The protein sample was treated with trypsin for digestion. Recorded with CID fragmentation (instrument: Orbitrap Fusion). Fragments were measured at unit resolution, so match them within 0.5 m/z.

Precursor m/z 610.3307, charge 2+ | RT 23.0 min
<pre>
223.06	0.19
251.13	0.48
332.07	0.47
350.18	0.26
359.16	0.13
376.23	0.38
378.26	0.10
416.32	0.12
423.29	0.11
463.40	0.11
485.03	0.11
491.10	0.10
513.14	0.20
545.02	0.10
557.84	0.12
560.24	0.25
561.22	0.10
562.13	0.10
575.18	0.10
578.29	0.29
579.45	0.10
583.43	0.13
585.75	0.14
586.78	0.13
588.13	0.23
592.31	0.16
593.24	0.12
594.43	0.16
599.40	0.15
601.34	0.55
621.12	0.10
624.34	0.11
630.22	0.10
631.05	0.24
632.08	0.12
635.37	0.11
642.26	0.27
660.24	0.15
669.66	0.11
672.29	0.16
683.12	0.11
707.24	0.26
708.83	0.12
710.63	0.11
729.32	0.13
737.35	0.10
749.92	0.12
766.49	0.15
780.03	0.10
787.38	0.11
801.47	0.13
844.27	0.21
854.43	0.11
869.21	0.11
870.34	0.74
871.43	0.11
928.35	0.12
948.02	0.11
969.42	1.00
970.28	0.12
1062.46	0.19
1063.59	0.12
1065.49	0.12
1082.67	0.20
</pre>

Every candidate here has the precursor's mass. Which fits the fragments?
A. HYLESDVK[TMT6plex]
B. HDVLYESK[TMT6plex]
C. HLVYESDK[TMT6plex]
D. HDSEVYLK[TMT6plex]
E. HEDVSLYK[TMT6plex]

Best fit: C

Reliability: 99%
Fragment annotation: 376.23 y1 | 578.29 y3 | 707.24 y4 | 870.34 y5 | 969.42 y6 | 1082.67 y7 | 251.13 b2 | 350.18 b3 | 513.14 b4 | 642.26 b5 | 729.32 b6 | 844.27 b7 | 359.16 y1-NH3 | 560.24 y3-H2O | 1065.49 y7-NH3 | 332.07 b3-H2O | 624.34 b5-H2O | 223.06 a2 | 601.34 precursor-H2O^2 | 579.45 y3 iso1 | 871.43 y5 iso1 | 970.28 y6 iso1